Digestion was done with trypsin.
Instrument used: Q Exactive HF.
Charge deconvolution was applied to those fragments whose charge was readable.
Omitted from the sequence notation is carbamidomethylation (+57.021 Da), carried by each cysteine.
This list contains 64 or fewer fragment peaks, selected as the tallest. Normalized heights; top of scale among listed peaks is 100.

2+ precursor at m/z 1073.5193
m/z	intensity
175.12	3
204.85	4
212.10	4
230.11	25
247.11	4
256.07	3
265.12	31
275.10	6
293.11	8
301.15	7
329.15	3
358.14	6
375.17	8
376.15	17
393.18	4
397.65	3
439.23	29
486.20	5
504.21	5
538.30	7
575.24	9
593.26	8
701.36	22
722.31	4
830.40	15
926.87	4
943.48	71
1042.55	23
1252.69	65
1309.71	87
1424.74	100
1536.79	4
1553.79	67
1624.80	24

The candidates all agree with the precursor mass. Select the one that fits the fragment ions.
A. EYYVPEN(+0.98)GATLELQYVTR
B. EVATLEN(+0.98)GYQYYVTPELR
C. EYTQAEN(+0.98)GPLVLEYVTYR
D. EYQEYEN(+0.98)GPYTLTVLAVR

Which one? C, EYTQAEN(+0.98)GPLVLEYVTYR.

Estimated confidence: 0.99
Annotated peaks: 175.12 y1, 212.10 int(TQ-18), 230.11 int(TQ), 265.12 a2, 275.10 b2-18, 293.11 b2, 301.15 int(TQA), 329.15 int(QAE), 376.15 b3-18, 439.23 y3, 504.21 b4-18, 538.30 y4, 575.24 b5-18, 593.26 b5, 701.36 y5, 830.40 y6, 943.48 y7, 1042.55 y8, 1252.69 y10, 1309.71 y11, 1424.74 y12, 1553.79 y13, 1624.80 y14